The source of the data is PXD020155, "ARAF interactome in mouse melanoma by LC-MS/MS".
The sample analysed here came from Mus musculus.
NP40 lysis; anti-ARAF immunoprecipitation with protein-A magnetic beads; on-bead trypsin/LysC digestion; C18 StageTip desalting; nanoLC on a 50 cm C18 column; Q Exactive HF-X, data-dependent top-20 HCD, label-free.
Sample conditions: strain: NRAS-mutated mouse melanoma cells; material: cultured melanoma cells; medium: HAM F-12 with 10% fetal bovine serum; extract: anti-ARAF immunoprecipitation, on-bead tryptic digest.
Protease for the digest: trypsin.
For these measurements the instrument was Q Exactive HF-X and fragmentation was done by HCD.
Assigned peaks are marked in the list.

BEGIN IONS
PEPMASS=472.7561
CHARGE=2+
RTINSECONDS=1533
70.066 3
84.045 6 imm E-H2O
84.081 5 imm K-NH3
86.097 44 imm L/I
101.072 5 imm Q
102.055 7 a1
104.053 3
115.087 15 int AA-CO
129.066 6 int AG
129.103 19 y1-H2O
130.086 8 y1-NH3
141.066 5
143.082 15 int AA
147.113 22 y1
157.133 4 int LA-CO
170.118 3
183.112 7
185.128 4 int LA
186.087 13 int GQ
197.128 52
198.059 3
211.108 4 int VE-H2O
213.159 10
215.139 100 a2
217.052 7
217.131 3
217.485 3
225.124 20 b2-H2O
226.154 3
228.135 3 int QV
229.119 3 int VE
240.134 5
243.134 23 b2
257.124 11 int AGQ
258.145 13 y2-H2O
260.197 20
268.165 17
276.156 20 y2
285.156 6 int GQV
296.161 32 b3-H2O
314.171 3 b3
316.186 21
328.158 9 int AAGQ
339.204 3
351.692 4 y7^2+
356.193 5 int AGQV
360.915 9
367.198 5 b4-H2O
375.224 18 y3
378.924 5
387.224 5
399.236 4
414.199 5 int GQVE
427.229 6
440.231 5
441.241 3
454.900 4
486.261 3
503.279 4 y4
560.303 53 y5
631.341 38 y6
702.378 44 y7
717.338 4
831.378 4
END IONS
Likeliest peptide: ELAAGQVEK
Confidence: secure, 99%
Chemical formula: C40H69N11O15
Calculated monoisotopic mass: 943.4975 Da
Matched intensity: 73%
Cleavages seen: 7 of 8
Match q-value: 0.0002
Protein match: E3 ubiquitin-protein ligase RBBP6 (Rbbp6, P97868)